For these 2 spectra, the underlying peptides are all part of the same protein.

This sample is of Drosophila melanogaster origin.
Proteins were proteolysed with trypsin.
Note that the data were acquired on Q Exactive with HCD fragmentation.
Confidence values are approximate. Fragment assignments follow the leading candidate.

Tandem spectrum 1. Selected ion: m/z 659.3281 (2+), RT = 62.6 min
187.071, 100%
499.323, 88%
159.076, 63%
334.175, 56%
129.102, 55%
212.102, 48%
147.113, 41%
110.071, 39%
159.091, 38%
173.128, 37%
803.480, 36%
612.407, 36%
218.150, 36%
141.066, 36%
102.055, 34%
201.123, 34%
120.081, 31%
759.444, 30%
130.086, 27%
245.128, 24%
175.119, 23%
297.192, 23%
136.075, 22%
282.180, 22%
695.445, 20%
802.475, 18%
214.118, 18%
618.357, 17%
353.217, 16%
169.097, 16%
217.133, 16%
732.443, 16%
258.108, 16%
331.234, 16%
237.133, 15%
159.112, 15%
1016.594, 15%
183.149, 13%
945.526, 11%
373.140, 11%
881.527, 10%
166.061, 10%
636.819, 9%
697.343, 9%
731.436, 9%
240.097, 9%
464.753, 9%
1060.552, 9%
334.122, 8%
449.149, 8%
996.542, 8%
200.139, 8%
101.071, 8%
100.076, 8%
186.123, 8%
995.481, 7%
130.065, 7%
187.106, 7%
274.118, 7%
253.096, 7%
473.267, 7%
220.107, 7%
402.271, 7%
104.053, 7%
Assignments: y1 +K (147.113), y2 +A (218.150), y3 +L (331.234), y4 +A (402.271), y5 +P (499.323), y6 +L (612.407), y7 +M[+15.9949] (759.444), y8 +W (945.526), y8(2+) (473.267), y9 +D (1060.552), b2 +GE (187.071), b3 +A (258.108), y1-18 (129.102), y1-17 (130.086), y2-18 (200.139), y2-17 (201.123), y7-64 (695.445), y8-64 (881.527), y8-17(2+) (464.753), b3-18 (240.097), a2 (159.076), internal PA (169.097), internal LPA (282.180), internal WM[+15.9949] (334.122), internal PALA (353.217), internal DWM[+15.9949] (449.149), imm. E (102.055), imm. M (104.053), imm. W (159.091)
Best hit: GEADWM[+15.9949]LPALAK
P(correct): 99%
Alternative assignments: nothing close

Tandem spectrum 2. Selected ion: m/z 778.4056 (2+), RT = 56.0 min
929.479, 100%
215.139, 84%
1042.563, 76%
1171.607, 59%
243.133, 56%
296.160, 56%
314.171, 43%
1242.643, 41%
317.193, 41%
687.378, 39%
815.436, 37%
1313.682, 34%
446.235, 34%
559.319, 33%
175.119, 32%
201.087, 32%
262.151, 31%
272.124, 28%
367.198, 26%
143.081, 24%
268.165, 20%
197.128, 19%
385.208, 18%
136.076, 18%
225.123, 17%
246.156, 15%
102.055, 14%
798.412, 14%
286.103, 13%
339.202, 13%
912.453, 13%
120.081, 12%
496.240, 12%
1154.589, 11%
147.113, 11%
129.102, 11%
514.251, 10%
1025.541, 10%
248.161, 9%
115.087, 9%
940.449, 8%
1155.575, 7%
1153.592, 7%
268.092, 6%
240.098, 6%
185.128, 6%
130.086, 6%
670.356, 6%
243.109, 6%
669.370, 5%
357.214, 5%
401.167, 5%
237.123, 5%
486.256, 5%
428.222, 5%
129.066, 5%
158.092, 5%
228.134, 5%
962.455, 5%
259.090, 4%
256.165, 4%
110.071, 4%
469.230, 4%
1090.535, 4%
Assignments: y1 +R (175.119), y2 +A (246.156), y3 +A (317.193), y4 +E (446.235), y5 +L (559.319), y6 +Q (687.378), y7 +Q (815.436), y8 +N (929.479), y9 +L (1042.563), y10 +E (1171.607), y11 +A (1242.643), y12 +A (1313.682), b2 +EL (243.133), b3 +A (314.171), b4 +A (385.208), b5 +E (514.251), y1-17 (158.092), y4-18 (428.222), y6-18 (669.370), y6-17 (670.356), y7-17 (798.412), y8-17 (912.453), y9-17 (1025.541), y10-18 (1153.592), y10-17 (1154.589), b2-18 (225.123), b3-18 (296.160), b4-18 (367.198), b5-18 (496.240), a1 (102.055), a2 (215.139), a4 (357.214), a5 (486.256), internal AA-28 (115.087), internal AA (143.081), internal LA (185.128), internal AE (201.087), internal LN (228.134), internal NQ (243.109), internal LAA (256.165), internal AAE (272.124)
Best hit: ELAAELNQQLEAAR
P(correct): 99%
Alternative assignments: nothing close

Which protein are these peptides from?
CWF19-like protein 2 homolog (CG9213, Q9VXT5).

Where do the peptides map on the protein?
GEADWMLPALAK (48-59), ELAAELNQQLEAAR (301-314).

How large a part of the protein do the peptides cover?
They cover 4% of the protein, 26 of its 687 residues.